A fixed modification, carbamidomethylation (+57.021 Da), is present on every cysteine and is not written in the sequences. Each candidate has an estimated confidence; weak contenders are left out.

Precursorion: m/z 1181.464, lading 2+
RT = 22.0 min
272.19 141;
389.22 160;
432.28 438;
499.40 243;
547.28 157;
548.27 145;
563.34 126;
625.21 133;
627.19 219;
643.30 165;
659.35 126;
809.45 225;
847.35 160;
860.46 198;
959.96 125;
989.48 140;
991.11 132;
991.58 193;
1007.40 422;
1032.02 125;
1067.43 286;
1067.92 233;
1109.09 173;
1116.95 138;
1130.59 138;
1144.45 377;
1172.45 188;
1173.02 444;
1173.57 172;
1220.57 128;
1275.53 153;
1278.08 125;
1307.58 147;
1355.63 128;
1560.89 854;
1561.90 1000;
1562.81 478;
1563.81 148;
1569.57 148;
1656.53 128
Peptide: LDYENASDFYHCGNEDCPR [firm]
Calculated monoisotopic mass: 2360.9063 Da; Bond coverage: 10 of 18; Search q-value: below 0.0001; Protein's organism: Nitrosopumilus maritimus; Precursor neutral mass: 2360.913 Da
Peak assignments: 432.28 -> y3 | 1007.40 -> y8 | 1144.45 -> y9 | 1067.43 -> y17++ | 1172.45 -> prec-H2O++ | 847.35 -> y7 | 547.28 -> y4 | 1569.57 -> y12 | 1307.58 -> y10 | 272.19 -> y2 | 989.48 -> y8-H2O | 1656.53 -> y13 | 1355.63 -> b11 | 659.35 -> y5-NH3

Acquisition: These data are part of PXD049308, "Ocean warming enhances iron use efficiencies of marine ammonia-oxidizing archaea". Derived from Nitrosopumilus maritimus SCM1. Experimental condition: strain: SCM1; material: whole cells; medium: trace metal clean medium with 1 mM ammonia. The peptides result from digestion with trypsin. Instrument for these spectra: Orbitrap Fusion. Low-resolution MS/MS; allow 0.5 m/z on fragment masses.